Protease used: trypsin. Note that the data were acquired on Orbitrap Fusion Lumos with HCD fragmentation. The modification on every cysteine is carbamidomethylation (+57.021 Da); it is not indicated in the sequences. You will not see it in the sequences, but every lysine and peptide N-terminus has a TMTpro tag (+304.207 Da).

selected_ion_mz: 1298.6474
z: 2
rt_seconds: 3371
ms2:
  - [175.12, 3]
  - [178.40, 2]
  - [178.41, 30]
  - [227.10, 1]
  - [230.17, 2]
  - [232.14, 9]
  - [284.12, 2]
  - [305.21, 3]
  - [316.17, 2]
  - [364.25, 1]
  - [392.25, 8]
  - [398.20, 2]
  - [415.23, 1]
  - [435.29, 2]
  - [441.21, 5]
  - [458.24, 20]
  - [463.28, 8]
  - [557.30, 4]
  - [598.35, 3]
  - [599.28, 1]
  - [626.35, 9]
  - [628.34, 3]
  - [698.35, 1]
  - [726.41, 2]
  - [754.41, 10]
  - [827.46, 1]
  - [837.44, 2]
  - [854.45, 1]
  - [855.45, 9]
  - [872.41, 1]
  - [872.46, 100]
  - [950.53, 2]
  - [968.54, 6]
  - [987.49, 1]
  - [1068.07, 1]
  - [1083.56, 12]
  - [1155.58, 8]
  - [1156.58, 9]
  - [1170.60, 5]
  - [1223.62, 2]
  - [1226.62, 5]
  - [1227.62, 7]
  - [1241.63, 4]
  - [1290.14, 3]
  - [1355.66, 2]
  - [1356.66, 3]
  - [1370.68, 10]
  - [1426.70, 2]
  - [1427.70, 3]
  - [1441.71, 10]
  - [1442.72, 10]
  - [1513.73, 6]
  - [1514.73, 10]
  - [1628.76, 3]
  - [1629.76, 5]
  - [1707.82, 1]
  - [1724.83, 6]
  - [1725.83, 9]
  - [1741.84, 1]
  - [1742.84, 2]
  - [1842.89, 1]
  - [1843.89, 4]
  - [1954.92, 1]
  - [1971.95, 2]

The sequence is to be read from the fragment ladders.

In neutral form, the 2+ precursor at m/z 1298.6474 has a mass of 2595.280 Da.

For the y series, read from the C-terminus and start from water plus a proton (19.018):
y1 175.12: +156.10 = R
y2 232.14: +57.02 = G
y4 458.24: +226.10 = a gap (could be E + P, in either order)
y5 557.30: +99.06 = V
y6 628.34: +71.04 = A
y8 872.46: +244.12 = a gap (could be F + P, or L/I + M, in either order)
y9 987.49: +115.03 = D
y11 1155.58: +168.09 = a gap (could be A + P, in either order)
y12 1226.62: +71.04 = A
y13 1355.66: +129.04 = E
y14 1426.70: +71.04 = A
y15 1513.73: +87.03 = S
y16 1628.76: +115.03 = D
y17 1741.84: +113.08 = L/I
y18 1842.89: +101.05 = T
From the last y ion to the intact peptide (MH+): 753.40 = a gap of unknown composition

Reading the b ions from the N-terminus, with a proton (1.007) as the start:
b1 392.25: +391.24 = S with the terminal +304.21
b2 463.28: +71.03 = A
b3 626.35: +163.07 = Y
b4 754.41: +128.06 = Q
b5 855.45: +101.04 = T
b6 968.54: +113.09 = L/I
b7 1083.56: +115.02 = D
b8 1170.60: +87.04 = S
b9 1241.63: +71.03 = A
b10 1370.68: +129.05 = E
b11 1441.71: +71.03 = A
b ion 1724.83: +283.12 = a gap (could be P + W, in either order)

Together the steps give SAYQTLDSAEA[168.09 Da]D[244.12 Da]AV[226.10 Da]GR, with each open stretch written as its mass. Mass does not tell L from I, so L stands for either.

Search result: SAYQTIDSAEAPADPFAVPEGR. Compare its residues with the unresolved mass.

168.09: PA, 168.090 by calculation
244.12: PF, 244.121 by calculation
226.10: PE, 226.095 by calculation
The peptide's calculated mass is 2595.278 Da.

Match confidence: 0.99
Labelled peaks:
175.12: y1
232.14: y2
458.24: y4
557.30: y5
628.34: y6
872.46: y8
987.49: y9
1155.58: y11
1226.62: y12
1355.66: y13
1426.70: y14
1513.73: y15
1628.76: y16
1741.84: y17
1842.89: y18
392.25: b1
463.28: b2
626.35: b3
754.41: b4
855.45: b5
968.54: b6
1083.56: b7
1170.60: b8
1241.63: b9
1370.68: b10
1441.71: b11
1724.83: b14
441.21: y4-NH3
854.45: y8-H2O
837.44: b5-H2O
950.53: b6-H2O
1223.62: b9-H2O
1707.82: b14-NH3
364.25: a1
435.29: a2
598.35: a3
726.41: a4
827.46: a5
1290.14: precursor-NH3 2+
227.10: PE internal
284.12: PAD internal
316.17: PFA internal
415.23: PFAV internal
599.28: PADPFA internal
305.21: cleaved tag
1156.58: y11 isotope
1227.62: y12 isotope
1356.66: y13 isotope
1427.70: y14 isotope
1442.72: b11 isotope
1514.73: y15 isotope
1629.76: y16 isotope
1725.83: b14 isotope